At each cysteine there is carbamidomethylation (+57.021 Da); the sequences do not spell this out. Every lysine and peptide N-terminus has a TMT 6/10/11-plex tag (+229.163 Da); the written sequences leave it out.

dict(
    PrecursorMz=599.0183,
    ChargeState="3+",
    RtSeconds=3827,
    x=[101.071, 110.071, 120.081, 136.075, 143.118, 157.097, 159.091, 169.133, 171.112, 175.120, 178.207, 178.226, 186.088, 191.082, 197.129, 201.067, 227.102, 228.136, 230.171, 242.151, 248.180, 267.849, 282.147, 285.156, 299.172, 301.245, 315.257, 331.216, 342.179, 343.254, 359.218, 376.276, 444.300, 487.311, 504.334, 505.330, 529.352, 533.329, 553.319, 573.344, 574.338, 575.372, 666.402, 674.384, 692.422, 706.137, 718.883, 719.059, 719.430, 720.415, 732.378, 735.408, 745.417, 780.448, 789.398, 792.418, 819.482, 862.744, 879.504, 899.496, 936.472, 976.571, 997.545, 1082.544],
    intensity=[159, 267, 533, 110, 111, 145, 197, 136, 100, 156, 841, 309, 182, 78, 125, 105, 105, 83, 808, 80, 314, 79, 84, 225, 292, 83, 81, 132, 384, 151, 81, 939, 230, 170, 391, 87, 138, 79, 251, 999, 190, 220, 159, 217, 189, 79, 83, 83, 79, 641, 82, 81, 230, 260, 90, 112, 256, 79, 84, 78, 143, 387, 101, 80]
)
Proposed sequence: TLEFVPVNLHLQR
Probability correct: 99%
PTMs: only the fixed ones; From protein: Type II inositol 3,4-bisphosphate 4-phosphatase (Inpp4b, Q6P1Y8); Residues: 319-331; Precursor neutral mass: 1794.033 Da; Stretches of unproven order: H10-Q12
Matched peaks:
175.120,y(1)
553.319,y(4)
666.402,y(5)
780.448,y(6)
879.504,y(7)
976.571,y(8)
331.216,b(1)
444.300,b(2)
573.344,b(3)
720.415,b(4)
819.482,b(5)
692.422,a(4)
101.071,imm Q
110.071,imm H
120.081,imm F
230.171,whole tag

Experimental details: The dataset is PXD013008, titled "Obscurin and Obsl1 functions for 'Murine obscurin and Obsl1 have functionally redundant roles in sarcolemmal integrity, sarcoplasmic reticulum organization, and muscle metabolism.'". The sample under study is from Mus musculus. Enzyme used for proteolysis: trypsin. How were the spectra acquired? On LTQ Orbitrap Elite, using HCD.